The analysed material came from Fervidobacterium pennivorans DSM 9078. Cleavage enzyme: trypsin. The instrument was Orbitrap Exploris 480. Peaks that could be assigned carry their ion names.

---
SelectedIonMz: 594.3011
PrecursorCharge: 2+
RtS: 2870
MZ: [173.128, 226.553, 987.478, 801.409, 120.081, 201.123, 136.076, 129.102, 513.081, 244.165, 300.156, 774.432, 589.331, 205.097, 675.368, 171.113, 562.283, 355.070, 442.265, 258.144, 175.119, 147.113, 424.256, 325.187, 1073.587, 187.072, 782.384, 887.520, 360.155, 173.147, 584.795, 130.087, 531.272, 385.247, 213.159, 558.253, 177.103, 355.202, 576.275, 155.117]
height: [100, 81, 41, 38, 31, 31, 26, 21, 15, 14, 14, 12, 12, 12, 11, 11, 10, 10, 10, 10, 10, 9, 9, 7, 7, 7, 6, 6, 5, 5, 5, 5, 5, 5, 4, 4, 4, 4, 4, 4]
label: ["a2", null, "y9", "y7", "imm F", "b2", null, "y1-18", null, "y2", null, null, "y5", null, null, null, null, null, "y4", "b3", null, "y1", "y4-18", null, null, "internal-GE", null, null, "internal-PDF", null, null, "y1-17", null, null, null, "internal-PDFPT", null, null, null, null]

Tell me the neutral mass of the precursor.
Subtract 1.00728 from the m/z and multiply the result by 2: 1186.588 Da.

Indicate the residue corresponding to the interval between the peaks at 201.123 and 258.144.
Peak-to-peak difference 57.021; matches glycine (G), residue mass 57.021.

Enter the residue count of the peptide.
Residues: 11.

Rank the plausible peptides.
* TVGEPDFPTPK | near certain